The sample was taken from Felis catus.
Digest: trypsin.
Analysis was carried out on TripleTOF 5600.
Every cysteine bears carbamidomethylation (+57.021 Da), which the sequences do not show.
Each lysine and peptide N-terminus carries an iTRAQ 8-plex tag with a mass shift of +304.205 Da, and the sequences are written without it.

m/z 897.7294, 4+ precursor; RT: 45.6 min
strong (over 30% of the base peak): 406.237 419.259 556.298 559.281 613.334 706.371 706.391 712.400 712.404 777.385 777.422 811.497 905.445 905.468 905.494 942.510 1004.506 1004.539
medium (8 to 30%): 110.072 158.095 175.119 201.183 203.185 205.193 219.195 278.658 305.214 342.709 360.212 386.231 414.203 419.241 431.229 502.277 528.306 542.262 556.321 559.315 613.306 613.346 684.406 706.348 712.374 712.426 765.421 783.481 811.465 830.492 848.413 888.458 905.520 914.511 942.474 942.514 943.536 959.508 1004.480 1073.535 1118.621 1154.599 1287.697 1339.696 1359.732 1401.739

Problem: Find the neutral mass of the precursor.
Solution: That works out to 3586.888 Da: (m/z − 1.00728) × 4.

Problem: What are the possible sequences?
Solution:
1) NHGVVMPDANKENTLNQLVGAAFGAAGQR (very strong, 99%)

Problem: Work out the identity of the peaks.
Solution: 175.12: y1, 431.23: y4, 502.28: y5, 706.37: y7, 777.39: y8, 905.47: y10, 1004.54: y11, 559.32: y12^2, 1359.73: y14, 959.51: y25^3, 419.26: b1, 556.32: b2, 278.66: b2^2, 613.33: b3, 712.40: b4, 811.47: b5, 406.24: b5^2, 942.51: b6, 1154.60: b8, 1339.70: b10, 158.10: y1-NH3, 414.20: y4-NH3, 542.26: y6-NH3, 942.51: b12-NH3^2, 783.48: a5, 110.07: immonium H, 305.21: cleaved tag

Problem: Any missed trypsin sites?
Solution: Missed sites: 1, after K11.

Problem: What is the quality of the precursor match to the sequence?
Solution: Calculated m/z 897.7295 implies an error of -0.1 ppm.